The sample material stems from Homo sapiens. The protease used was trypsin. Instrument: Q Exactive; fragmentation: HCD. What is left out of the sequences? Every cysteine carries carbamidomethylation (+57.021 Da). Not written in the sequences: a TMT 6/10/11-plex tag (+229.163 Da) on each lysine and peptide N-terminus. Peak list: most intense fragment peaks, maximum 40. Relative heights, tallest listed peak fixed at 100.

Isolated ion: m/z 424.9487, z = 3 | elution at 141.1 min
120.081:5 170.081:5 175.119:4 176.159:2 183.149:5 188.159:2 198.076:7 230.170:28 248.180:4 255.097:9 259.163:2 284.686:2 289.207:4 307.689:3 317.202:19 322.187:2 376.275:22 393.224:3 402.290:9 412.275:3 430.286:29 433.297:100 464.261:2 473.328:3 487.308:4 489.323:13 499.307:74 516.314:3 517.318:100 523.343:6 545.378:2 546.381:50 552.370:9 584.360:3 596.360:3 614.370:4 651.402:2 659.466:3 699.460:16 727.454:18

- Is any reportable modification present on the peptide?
  No modification to report.

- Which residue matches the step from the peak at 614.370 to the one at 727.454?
  The spacing comes out at 113.084. That corresponds to leucine or isoleucine (L/I), residue mass 113.084.

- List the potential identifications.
  SLSPIIGK 0.99

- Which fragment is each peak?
  tag ion	230.170
a1	289.207
b1	317.202
y1	376.275
a2	402.290
b2-H2O	412.275
b2	430.286
y2	433.297
a3	489.323
b3-H2O	499.307
b3	517.318
y3	546.381
b4-H2O	596.360
b4	614.370
y4	659.466
a5	699.460
b5	727.454

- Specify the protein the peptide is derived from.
  Band 4.1-like protein 1 (EPB41L1, Q9H4G0), residues 782 to 789.

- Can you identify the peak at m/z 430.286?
  You are looking at b2 at m/z 430.286, which corresponds to the first 2 residues (SL), charge 1+.